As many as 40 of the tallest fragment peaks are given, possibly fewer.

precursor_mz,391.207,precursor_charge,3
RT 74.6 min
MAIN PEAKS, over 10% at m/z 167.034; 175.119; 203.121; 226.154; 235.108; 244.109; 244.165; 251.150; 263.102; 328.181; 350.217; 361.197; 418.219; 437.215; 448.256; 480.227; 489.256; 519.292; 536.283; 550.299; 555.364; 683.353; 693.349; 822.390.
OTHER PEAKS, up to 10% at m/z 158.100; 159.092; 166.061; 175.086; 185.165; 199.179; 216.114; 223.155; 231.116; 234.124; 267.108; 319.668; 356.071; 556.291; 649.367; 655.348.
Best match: VLHEGFAGWR
Match confidence: 99%
Modified residues: none | Molecular formula: C55H78N16O13 | Theoretical neutral mass: 1170.5934 Da | Explained intensity: 40% | Protein: Metallophosphoesterase TT1561-like domain-containing protein (aq_1956, O67769)
Peaks accounted for:
159.09 W immonium
175.12 y1
185.17 a2
350.22 b3
361.20 y2
418.22 y3
437.22 internal-LHEG
480.23 y8++
489.26 y4
536.28 b5
683.35 b6
693.35 y6
822.39 y7

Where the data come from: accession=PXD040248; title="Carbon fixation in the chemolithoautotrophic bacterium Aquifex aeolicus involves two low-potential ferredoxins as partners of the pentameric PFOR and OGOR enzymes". Sample from Aquifex aeolicus. Recorded for this sample: strain: VF5; material: cells; medium: SME mineral medium with thiosulfate under H2/CO2; time: late exponential phase; extract: total protein extract (5% SDS), S-Trap digestion. The proteins were cleaved with trypsin. Instrument and fragmentation method: Q Exactive, HCD.